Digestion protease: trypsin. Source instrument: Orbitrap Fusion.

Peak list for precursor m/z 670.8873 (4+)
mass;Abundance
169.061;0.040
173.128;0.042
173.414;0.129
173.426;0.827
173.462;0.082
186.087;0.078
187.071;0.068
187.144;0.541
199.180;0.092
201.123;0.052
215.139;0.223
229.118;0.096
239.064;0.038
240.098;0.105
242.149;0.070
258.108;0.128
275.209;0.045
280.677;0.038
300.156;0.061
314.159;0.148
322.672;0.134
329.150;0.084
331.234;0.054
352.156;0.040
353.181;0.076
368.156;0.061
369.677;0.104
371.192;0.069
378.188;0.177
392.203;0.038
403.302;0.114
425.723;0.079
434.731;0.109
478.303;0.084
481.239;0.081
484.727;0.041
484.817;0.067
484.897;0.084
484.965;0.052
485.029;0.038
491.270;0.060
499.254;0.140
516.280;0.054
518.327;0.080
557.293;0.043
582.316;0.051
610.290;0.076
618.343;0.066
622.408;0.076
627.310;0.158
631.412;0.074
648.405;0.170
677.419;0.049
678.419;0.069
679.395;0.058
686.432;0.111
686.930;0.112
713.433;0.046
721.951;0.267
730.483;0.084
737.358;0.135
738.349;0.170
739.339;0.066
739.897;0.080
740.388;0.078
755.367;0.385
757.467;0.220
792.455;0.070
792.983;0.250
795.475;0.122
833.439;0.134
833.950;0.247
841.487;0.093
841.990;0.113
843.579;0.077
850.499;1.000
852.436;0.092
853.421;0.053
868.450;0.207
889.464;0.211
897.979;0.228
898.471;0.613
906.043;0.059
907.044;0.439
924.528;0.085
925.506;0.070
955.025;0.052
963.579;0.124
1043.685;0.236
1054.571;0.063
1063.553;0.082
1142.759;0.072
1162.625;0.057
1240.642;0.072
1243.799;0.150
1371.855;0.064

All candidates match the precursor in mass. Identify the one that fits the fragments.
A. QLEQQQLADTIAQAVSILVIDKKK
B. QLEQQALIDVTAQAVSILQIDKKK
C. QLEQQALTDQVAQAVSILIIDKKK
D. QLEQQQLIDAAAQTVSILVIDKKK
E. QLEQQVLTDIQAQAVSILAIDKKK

Pick D, QLEQQQLIDAAAQTVSILVIDKKK. Matches among the b and y ions: 16 for A, 9 for B, 8 for C, 23 for D and 8 for E.

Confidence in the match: confident
Fragment matches: y2 = 275.21, y3 = 403.30, y4 = 518.33, y5 = 631.41, y6 = 730.48, y9 = 1043.69, y10 = 1142.76, y11 = 1243.80, y11 2+ = 622.41, y12 = 1371.86, y12 2+ = 686.43, y13 2+ = 721.95, y14 2+ = 757.47, y15 2+ = 792.98, y16 2+ = 850.50, y17 2+ = 907.04, y18 2+ = 963.58, b2 = 242.15, b3 = 371.19, b4 = 499.25, b5 = 627.31, b6 = 755.37, b7 = 868.45, y12-H2O 2+ = 677.42, y13-NH3 2+ = 713.43, y16-H2O 2+ = 841.49, y16-NH3 2+ = 841.99, b3-H2O = 353.18, b4-H2O = 481.24, b5-NH3 = 610.29, b6-H2O = 737.36, b6-NH3 = 738.35, internal TV-CO = 173.13, internal DA = 187.07, internal TV = 201.12, internal ID = 229.12, internal EQ-H2O = 240.10, internal EQ = 258.11, internal IDA = 300.16, y12 2+ isotope = 686.93
Probably mixed in: TLEGLQKDAEEFGLFLAK (3+), giving b2 = 215.14, y3 = 331.23, y4 = 478.30, y6 = 648.41, y7 = 795.48